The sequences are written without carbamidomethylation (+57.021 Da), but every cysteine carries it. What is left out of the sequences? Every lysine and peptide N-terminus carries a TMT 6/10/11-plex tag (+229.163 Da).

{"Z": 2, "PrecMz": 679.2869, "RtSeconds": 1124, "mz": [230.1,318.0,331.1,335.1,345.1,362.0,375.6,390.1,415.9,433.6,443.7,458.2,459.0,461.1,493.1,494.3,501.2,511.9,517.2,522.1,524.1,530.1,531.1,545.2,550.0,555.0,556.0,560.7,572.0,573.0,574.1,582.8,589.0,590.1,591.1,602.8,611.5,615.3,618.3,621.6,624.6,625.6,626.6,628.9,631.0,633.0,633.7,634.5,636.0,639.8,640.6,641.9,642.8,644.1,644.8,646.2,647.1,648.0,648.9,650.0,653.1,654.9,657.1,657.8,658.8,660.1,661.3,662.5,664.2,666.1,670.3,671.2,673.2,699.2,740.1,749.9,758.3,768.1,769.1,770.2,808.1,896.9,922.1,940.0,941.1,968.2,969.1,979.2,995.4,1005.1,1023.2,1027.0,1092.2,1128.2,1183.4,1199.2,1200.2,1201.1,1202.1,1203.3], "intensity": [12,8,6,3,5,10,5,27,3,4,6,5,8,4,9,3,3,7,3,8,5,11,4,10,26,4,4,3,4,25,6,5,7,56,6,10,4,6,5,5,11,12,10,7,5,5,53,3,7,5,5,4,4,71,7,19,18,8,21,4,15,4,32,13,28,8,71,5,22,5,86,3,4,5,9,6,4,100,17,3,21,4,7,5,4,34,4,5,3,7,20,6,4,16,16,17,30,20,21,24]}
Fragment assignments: 335.1 (y_2 +CR), 493.1 (y_4 +GT), 590.1 (y_5 +P), 808.1 (y_7 +MS), 968.2 (y_8 +C), 390.1 (b_1 +C), 550.0 (b_2 +C), 768.1 (b_4 +MS), 922.1 (b_6 +PG), 1023.2 (b_7 +T), 318.0 (y_2-NH3), 572.0 (y_5-H2O), 573.0 (y_5-NH3), 660.1 (y_6-NH3), 362.0 (a_1), 522.1 (a_2), 653.1 (a_3), 740.1 (a_4), 670.3 (p-H2O++), 494.3 (y_4 isotope), 574.1 (y_5-NH3 isotope), 591.1 (y_5 isotope), 769.1 (b_4 isotope), 969.1 (y_8 isotope)
Hits:
#1 CCMSPGTCR (0.98)
Formula: C48[13C]4H89N16[15N]O17S4; Bond coverage: 6 of 8; Species: Mus musculus; Residues the ladder does not order: M3-S4, C8-R9

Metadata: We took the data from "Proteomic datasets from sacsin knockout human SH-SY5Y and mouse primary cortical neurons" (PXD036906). The biological source of the sample is Mus musculus. The protease used was trypsin. The experiment used CID for fragmentation. Fragments were measured at unit resolution, so match them within 0.5 m/z.